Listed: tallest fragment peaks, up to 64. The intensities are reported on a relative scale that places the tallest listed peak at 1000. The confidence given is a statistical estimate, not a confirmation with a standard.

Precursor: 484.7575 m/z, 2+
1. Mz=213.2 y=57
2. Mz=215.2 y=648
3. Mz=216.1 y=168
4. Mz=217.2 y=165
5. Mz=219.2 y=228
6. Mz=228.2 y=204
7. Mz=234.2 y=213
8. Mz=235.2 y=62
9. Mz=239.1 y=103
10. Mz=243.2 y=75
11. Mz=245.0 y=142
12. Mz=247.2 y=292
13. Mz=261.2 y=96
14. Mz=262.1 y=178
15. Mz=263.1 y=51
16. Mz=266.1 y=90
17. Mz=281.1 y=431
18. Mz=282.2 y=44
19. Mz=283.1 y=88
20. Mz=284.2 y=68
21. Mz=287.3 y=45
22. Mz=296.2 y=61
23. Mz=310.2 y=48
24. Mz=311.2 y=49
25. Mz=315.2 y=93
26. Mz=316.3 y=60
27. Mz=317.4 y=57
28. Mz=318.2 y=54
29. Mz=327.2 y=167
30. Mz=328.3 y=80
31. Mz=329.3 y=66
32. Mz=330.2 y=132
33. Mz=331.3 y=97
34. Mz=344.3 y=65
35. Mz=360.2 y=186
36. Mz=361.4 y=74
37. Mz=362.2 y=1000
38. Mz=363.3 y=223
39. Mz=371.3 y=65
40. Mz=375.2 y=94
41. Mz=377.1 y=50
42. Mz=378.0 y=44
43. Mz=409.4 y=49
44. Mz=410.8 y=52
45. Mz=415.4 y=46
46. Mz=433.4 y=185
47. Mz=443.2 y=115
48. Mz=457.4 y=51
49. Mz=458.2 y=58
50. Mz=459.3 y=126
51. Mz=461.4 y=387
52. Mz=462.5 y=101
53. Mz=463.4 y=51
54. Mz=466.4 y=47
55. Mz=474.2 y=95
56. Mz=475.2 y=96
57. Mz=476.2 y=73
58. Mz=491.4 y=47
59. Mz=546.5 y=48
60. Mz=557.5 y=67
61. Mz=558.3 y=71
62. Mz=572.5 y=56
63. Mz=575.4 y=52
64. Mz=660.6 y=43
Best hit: TLFVINFD
Est. probability: 80%
Precursor neutral mass: 967.500 Da
Fragment annotation:
y2: 281.1
b2: 215.2
b3: 362.2
b4: 461.4
b3-H2O: 344.3
b3 isotope: 363.3
b4 isotope: 462.5

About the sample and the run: Material from Arabidopsis thaliana was analysed. Enzyme used for proteolysis: trypsin. The fragmentation method was HCD, and the measurements were made on Orbitrap Fusion. Low-resolution MS/MS; allow 0.5 m/z on fragment masses.